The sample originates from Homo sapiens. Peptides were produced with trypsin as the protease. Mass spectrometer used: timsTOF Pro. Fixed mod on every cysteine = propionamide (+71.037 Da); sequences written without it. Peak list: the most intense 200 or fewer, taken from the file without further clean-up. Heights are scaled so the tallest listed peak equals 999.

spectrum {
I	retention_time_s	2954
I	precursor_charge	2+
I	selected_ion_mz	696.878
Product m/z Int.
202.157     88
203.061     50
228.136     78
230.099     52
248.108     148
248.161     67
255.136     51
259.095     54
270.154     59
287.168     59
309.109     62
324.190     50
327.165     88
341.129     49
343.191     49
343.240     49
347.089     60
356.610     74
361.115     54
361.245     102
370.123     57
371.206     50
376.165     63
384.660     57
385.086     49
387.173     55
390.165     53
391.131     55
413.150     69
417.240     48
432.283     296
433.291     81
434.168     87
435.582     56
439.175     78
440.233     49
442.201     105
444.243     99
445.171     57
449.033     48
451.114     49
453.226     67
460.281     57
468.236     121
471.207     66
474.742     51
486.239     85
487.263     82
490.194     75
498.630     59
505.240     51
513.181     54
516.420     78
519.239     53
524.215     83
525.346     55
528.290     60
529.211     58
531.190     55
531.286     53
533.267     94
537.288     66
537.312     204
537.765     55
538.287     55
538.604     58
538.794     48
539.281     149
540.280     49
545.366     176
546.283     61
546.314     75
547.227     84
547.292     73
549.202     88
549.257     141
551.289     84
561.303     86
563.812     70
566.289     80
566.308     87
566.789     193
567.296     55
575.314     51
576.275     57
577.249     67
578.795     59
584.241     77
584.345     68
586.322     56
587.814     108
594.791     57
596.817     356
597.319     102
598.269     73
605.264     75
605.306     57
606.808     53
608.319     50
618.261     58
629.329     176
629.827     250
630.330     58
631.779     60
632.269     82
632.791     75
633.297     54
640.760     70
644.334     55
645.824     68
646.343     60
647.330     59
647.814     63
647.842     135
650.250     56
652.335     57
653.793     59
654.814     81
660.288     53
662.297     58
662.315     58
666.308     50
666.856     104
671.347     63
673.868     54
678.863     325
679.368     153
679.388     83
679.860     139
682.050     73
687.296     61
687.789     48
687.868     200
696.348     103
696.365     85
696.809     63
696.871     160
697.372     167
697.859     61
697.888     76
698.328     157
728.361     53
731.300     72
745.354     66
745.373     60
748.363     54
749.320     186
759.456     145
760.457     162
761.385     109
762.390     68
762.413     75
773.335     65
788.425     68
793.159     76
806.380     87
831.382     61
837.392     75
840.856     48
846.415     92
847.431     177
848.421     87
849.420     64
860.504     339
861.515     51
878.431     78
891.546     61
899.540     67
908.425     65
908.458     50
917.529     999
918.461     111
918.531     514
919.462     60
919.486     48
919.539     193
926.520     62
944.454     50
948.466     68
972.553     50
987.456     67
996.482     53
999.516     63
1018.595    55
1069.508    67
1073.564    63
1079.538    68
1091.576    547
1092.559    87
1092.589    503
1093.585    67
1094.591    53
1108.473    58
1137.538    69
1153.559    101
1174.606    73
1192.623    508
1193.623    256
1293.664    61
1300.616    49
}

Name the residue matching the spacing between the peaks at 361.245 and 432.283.
They sit 71.038 apart, and that matches alanine (A) (residue mass 71.037).

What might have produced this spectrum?
VTTCGTDVIALTK (99%)

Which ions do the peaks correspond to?
y2 248.16, y3-H2O 343.24, y3 361.25, y4 432.28, y4 isotope 433.29, TTCG internal 434.17, y10-H2O++ 537.29, y5 545.37, y10++ 546.28, y11-H2O++ 587.81, y11++ 596.82, y11++ isotope 597.32, y12++ 647.33, prec-H2O++ 687.87, prec++ 696.87, prec++ isotope 697.37, b7-H2O 731.30, b7 749.32, y7 759.46, y8 860.50, y8 isotope 861.52, y9 917.53, y9 isotope 918.53, y9 2nd isotope 919.54, y10-H2O 1073.56, y10 1091.58, y10 isotope 1092.59, y10 2nd isotope 1093.59, y10 3rd isotope 1094.59, y11-H2O 1174.61, y11 1192.62, y11 isotope 1193.62, y12 1293.66